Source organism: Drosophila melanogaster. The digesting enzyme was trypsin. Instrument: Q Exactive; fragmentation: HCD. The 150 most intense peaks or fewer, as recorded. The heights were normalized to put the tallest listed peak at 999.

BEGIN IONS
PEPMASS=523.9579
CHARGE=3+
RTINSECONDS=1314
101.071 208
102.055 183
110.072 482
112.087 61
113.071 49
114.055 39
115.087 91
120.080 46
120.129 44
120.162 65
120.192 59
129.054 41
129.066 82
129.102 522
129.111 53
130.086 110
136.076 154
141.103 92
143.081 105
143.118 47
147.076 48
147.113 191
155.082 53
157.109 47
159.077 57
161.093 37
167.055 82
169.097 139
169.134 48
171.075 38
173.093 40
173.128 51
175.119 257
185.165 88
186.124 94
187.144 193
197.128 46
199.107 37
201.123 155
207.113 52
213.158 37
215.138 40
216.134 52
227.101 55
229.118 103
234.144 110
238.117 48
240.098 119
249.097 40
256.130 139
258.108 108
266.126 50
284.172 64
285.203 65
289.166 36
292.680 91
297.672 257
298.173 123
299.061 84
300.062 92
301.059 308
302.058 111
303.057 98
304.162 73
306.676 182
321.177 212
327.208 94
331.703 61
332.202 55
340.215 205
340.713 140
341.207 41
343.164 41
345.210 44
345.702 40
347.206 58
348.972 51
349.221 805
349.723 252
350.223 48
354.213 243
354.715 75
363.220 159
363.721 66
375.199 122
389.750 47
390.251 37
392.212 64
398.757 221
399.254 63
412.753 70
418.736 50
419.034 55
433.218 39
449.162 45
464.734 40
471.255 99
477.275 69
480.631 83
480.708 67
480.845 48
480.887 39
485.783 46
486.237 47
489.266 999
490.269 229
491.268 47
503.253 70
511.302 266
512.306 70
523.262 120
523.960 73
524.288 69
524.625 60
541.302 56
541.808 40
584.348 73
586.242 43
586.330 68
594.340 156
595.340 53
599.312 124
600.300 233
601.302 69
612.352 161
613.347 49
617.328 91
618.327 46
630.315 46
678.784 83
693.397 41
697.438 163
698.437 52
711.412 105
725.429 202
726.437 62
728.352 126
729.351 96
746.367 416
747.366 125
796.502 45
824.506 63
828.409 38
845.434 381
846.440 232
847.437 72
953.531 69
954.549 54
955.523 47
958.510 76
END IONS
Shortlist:
1. RKPETIVEQPASSK (firm)
Mods: none
Precursor error: -0.2 ppm
Backbone bonds with an ion: 11 of 13
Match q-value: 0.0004
Protein: Otefin (Ote, P20240)
Taxon: Drosophila melanogaster
Neutral mass: 1568.852 Da
Specificity: one end was not made by the enzyme
Residues whose order the peaks leave open: R1-K2, P3-E4
Annotated peaks: 101.071 imm. Q | 102.055 imm. E | 112.087 imm. R-NH3 | 129.102 y1-H2O+ | 129.111 a1+ | 130.086 y1-NH3+ | 141.103 int PA-CO | 147.113 y1+ | 159.077 int AS | 161.093 y3++ | 169.097 int PA | 185.165 int IV-CO | 187.144 int TI-CO | 197.128 int TI-H2O | 199.107 int PE-CO | 201.123 int VE-CO | 213.158 int IV | 215.138 int TI | 216.134 y2-H2O+ | 227.101 int PE | 229.118 int VE | 234.144 y2+ | 238.117 int PAS-H2O | 240.098 int EQ-H2O | 256.130 int PAS | 258.108 int EQ | 285.203 b2+ | 297.672 b5-H2O++ | 298.173 b5-H2O++ iso1 | 306.676 b5++ | 321.177 y3+ | 354.213 b6-H2O++ | 354.715 b6-H2O++ iso1 | 363.220 b6++ | 363.721 b6++ iso1 | 392.212 y4+ | 412.753 b7++ | 471.255 y5-H2O+ | 477.275 b8++ | 489.266 y5+ | 490.269 y5+ iso1 | 491.268 y5+ iso2 | 511.302 b4+ | 512.306 b4+ iso1 | 523.960 precursor+++ | 541.302 b9++ | 541.808 b9++ iso1 | 584.348 a5+ | 594.340 b5-H2O+ | 595.340 b5-H2O+ iso1 | 599.312 y6-H2O+ | 600.300 y6-NH3+ | 601.302 y6-NH3+ iso1 | 612.352 b5+ | 617.328 y6+ | 618.327 y6+ iso1 | 697.438 a6+ | 698.437 a6+ iso1 | 725.429 b6+ | 726.437 b6+ iso1 | 728.352 y7-H2O+ | 729.351 y7-H2O+ iso1 | 746.367 y7+ | 747.366 y7+ iso1 | 796.502 a7+ | 824.506 b7+ | 828.409 y8-NH3+ | 845.434 y8+ | 846.440 y8+ iso1 | 847.437 y8+ iso2 | 953.531 b8+ | 958.510 y9+